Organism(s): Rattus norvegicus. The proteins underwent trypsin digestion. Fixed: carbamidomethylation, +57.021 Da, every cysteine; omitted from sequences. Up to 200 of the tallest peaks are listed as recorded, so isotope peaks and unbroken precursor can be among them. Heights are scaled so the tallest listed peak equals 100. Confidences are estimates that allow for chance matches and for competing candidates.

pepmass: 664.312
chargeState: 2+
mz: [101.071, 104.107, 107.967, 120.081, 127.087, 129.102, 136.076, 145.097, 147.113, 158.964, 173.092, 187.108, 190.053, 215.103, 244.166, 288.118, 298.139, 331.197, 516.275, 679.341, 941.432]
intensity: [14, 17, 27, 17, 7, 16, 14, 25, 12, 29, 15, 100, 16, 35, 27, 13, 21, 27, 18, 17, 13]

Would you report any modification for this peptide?
No.

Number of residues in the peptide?
The peptide is 12 residues long.

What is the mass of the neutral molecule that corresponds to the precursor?
The calculation (m/z − 1.00728) × 2 returns 1326.609 Da.

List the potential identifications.
DVTADFYGQSPK
ID confidence: 0.99

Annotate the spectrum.
101.071 is imm(Q); 120.081 is imm(F); 129.102 is y_1-H2O; 136.076 is imm(Y); 145.097 is internal TA-CO; 147.113 is y_1; 173.092 is internal TA; 187.108 is a_2; 215.103 is b_2; 244.166 is y_2; 288.118 is internal TAD; 298.139 is b_3-H2O; 331.197 is y_3; 516.275 is y_5; 679.341 is y_6; 941.432 is y_8

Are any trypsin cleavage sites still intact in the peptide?
Missed cleavages: none.

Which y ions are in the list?
y1, y2, y3, y5, y6 and y8.